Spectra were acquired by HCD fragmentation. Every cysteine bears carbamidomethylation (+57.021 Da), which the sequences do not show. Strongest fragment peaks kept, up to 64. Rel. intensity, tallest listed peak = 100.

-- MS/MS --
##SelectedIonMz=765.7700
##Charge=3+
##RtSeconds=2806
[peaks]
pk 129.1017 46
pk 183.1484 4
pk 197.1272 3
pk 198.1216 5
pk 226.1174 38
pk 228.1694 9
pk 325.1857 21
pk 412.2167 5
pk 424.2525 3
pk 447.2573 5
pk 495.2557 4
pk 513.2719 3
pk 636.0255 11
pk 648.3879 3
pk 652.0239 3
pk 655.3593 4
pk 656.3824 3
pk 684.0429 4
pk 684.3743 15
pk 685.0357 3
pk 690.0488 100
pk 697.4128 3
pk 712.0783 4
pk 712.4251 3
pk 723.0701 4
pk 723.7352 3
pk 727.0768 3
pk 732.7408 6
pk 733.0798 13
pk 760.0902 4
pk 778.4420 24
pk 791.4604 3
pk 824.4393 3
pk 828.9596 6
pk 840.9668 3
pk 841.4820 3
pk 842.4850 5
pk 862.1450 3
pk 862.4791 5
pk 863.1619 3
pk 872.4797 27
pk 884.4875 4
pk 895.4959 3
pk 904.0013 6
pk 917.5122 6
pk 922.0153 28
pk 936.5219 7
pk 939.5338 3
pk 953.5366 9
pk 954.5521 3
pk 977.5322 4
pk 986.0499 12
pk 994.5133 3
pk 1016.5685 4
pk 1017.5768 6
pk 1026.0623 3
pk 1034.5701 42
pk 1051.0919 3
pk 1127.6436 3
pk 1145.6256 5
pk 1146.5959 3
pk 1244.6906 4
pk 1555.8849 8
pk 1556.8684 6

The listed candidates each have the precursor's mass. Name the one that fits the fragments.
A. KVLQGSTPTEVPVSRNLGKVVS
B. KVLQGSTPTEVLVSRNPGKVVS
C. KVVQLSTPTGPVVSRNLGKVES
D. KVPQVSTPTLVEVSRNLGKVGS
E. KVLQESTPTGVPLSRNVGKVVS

Answer: D, KVPQVSTPTLVEVSRNLGKVGS. b and y ions that find a matching peak: 4 for A, 4 for B, 4 for C, 15 for D and 4 for E.

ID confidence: firm
Identified fragments:
447.2573 → y5
917.5122 → y9
1016.5685 → y10
1145.6256 → y11
1244.6906 → y12
1555.8849 → y15
778.4420 → y15^2
828.9596 → y16^2
872.4797 → y17^2
922.0153 → y18^2
986.0499 → y19^2
1034.5701 → y20^2
690.0488 → y20^3
723.0701 → y21^3
228.1694 → b2
953.5366 → b18^2
1017.5768 → b19^2
977.5322 → y19-NH3^2
1026.0623 → y20-NH3^2
760.0902 → precursor-NH3^3
325.1857 → internal VPQ
412.2167 → internal PQVS
424.2525 → internal VPQV